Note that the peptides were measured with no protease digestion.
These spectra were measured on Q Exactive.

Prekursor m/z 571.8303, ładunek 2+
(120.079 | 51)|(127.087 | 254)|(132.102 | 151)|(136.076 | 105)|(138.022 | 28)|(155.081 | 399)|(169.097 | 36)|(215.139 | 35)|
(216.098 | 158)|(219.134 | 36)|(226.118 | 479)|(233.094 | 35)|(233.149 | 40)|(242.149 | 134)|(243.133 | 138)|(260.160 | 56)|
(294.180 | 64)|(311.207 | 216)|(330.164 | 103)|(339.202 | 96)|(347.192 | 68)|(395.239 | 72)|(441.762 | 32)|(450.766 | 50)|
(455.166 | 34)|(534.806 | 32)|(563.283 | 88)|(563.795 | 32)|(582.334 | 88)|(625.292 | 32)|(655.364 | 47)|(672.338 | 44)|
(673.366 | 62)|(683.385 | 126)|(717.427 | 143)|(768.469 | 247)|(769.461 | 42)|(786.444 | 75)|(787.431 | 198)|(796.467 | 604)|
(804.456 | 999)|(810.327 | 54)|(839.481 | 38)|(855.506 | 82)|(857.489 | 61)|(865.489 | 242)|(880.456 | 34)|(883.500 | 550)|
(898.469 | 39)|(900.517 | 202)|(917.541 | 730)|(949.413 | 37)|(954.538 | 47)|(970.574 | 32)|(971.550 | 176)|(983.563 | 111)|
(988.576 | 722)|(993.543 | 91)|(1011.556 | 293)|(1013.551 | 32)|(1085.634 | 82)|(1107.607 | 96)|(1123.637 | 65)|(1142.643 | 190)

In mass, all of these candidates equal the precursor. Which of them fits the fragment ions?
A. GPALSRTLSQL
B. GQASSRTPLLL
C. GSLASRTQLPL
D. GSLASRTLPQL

GPALSRTLSQL, candidate A.

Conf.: 0.99
Annotated peaks:
- 132.102: y1+
- 260.160: y2+
- 347.192: y3+
- 717.427: y6+
- 804.456: y7+
- 917.541: y8+
- 988.576: y9+
- 1085.634: y10+
- 155.081: b2+
- 226.118: b3+
- 339.202: b4+
- 582.334: b6+
- 683.385: b7+
- 796.467: b8+
- 883.500: b9+
- 1011.556: b10+
- 242.149: y2-H2O+
- 243.133: y2-NH3+
- 330.164: y3-NH3+
- 786.444: y7-H2O+
- 787.431: y7-NH3+
- 900.517: y8-NH3+
- 970.574: y9-H2O+
- 971.550: y9-NH3+
- 534.806: y10-NH3++
- 865.489: b9-H2O+
- 993.543: b10-H2O+
- 127.087: a2+
- 311.207: a4+
- 768.469: a8+
- 855.506: a9+
- 983.563: a10+
- 169.097: internal PA
- 215.139: internal TL
- 216.098: internal SQ